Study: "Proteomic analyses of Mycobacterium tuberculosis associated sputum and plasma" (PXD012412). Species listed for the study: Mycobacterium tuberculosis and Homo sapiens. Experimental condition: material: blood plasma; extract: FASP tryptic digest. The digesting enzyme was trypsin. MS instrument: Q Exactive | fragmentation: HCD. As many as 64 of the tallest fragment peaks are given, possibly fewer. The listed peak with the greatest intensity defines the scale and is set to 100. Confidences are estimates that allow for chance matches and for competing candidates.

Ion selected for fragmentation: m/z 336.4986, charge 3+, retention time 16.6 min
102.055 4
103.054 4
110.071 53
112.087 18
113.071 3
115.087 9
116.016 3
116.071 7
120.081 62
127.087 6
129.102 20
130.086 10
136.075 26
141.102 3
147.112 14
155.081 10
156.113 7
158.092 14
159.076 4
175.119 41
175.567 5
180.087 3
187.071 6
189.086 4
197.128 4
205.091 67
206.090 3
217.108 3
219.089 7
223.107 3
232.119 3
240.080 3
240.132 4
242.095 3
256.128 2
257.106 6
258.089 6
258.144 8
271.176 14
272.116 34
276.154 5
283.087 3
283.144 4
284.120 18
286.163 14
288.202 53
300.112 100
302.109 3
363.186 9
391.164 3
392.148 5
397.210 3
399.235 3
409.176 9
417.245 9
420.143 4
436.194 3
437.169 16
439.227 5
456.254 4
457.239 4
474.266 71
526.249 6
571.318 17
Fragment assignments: 175.12 -> y(1) +R | 288.20 -> y(2) +L | 417.25 -> y(3) +E | 474.27 -> y(4) +G | 571.32 -> y(5) +P | 286.16 -> y(5)^2 | 300.11 -> b(2) +C[+39.9949]R | 437.17 -> b(3) +H | 219.09 -> b(3)^2 | 158.09 -> y(1)-17 | 271.18 -> y(2)-17 | 399.24 -> y(3)-18 | 456.25 -> y(4)-18 | 457.24 -> y(4)-17 | 283.09 -> b(2)-17 | 420.14 -> b(3)-17 | 116.02 -> a(1) | 272.12 -> a(2) | 409.18 -> a(3) | 127.09 -> int PG-28 | 155.08 -> int PG | 159.08 -> int GE-28 | 187.07 -> int GE | 397.21 -> int PGEL | 102.06 -> Imm-E | 110.07 -> Imm-H | 112.09 -> Imm-R-17
Putative peptide: C[+39.9949]RHPGELR
P(correct): 75%
Other contenders: n/a
Measured neutral mass: 1006.474 Da